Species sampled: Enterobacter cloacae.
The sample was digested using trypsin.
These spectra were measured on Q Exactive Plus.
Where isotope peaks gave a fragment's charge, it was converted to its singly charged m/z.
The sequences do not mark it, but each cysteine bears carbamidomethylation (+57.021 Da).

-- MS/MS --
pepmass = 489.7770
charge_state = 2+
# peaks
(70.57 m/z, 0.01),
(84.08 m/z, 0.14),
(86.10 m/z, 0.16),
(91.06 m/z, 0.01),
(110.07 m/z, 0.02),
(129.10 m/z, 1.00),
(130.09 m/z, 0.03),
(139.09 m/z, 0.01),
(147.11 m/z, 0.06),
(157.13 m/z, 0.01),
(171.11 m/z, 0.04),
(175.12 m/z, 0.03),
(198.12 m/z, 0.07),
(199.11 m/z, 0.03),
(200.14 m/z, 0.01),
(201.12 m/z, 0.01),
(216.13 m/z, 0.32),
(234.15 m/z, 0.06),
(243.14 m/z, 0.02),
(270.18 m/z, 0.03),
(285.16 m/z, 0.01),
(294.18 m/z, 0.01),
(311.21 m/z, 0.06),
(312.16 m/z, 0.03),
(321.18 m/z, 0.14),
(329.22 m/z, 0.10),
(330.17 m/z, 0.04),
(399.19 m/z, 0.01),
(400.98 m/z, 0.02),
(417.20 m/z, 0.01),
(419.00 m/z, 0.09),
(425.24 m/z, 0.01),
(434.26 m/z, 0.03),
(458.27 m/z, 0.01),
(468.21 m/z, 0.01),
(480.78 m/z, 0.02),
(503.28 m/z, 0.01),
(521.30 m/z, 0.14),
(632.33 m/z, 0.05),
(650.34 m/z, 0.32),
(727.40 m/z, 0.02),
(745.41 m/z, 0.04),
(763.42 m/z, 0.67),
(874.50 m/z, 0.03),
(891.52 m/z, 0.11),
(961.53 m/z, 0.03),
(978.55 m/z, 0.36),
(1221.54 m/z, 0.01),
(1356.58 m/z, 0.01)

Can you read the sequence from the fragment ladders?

Precursor m/z = 489.7770, charge = 2+, neutral mass = 977.539 Da.

From a start of water plus a proton (19.018), the y ions read from the C-terminal end:
y1 147.11: +128.09 = K
y2 234.15: +87.04 = S
y3 321.18: +87.03 = S
y4 434.26: +113.08 = L/I
y5 521.30: +87.04 = S
y6 650.34: +129.04 = E
y7 763.42: +113.08 = L/I
y8 891.52: +128.10 = K
Between the last y ion and the whole peptide (MH+): 87.03 = S

b ladder, read from the N-terminal end, beginning with a proton (1.007):
b2 216.13: +215.12 = a gap, perhaps K + S
b3 329.22: +113.09 = L/I
b(n) 745.41: +416.19 = a gap (residues unknown)
MH+ minus water minus the last b ion: 215.13 = a gap, perhaps K + S

SKIESISSK is the matched peptide, and its calculated mass is 977.539 Da. The steps do not tell L from I, so the letters chosen there are not shown by the ladders.

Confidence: confident
Peaks accounted for:
147.11: y1
234.15: y2
321.18: y3
434.26: y4
521.30: y5
650.34: y6
763.42: y7
891.52: y8
216.13: b2
329.22: b3
745.41: b7
129.10: y1-18
130.09: y1-17
503.28: y5-18
632.33: y6-18
874.50: y8-17
198.12: b2-18
199.11: b2-17
311.21: b3-18
727.40: b7-18
480.78: precursor-18^2
978.55: precursor
201.12: internal SI
243.14: internal IE
312.16: internal IES-18
330.17: internal IES
417.20: internal ESIS
84.08: immonium K-17
86.10: immonium L/I